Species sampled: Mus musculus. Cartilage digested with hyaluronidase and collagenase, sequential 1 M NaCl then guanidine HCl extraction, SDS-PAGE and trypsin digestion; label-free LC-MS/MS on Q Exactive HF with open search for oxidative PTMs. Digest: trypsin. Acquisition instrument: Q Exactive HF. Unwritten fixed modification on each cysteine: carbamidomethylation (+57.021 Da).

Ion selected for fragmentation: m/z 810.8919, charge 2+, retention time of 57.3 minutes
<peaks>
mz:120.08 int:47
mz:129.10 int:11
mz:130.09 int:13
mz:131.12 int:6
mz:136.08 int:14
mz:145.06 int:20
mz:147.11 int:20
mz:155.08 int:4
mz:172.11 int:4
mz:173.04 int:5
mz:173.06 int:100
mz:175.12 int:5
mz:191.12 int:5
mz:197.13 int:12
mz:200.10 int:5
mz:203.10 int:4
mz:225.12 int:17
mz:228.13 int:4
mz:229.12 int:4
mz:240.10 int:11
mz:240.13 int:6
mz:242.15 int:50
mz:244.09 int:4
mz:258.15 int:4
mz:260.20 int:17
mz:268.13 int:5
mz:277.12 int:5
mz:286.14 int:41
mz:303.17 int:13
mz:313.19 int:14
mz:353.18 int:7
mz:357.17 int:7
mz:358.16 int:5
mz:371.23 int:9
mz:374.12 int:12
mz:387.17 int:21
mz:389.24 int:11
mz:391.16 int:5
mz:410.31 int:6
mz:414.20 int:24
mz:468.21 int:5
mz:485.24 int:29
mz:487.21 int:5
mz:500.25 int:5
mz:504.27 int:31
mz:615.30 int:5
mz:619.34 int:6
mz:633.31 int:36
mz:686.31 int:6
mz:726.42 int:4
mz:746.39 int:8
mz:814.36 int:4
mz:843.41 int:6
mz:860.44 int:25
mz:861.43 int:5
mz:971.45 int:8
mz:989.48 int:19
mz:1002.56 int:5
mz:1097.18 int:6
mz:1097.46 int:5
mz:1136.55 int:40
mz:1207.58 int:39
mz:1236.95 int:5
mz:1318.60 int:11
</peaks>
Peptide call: (carb)-ELQAFENIEDEIK (0.90)
PTMs: carbamylation on the N-terminus | Chemical formula: C70H109N17O27 | Theoretical neutral mass: 1619.7679 Da | Precursor mass error: +0.8 ppm | Intensity explained: 79% | Cleavages seen: 12 of 12 | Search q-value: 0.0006 | Source protein: Calsequestrin-1 (Casq1, O09165) | Position in protein: 169-181 | Precursor neutral mass: 1619.769 Da
Ions assigned:
  120.08 imm. F
  129.10 y1-18
  130.09 y1-17
  145.06 a1
  147.11 y1
  172.11 internal QA-28
  173.06 b1
  200.10 internal QA
  228.13 internal NI
  242.15 internal LQ
  244.09 internal EN
  258.15 a2
  260.20 y2
  268.13 b2-18
  277.12 internal FE
  286.14 b2
  313.19 internal LQA
  357.17 internal ENI
  358.16 internal IED
  371.23 y3-18
  374.12 internal EDE
  389.24 y3
  391.16 internal FEN
  414.20 b3
  468.21 b4-17
  485.24 b4
  487.21 internal IEDE
  504.27 y4
  615.30 y5-18
  633.31 y5
  746.39 y6
  843.41 y7-17
  860.44 y7
  971.45 b8-17
  989.48 y8
  1136.55 y9
  1207.58 y10
  1318.60 y11-17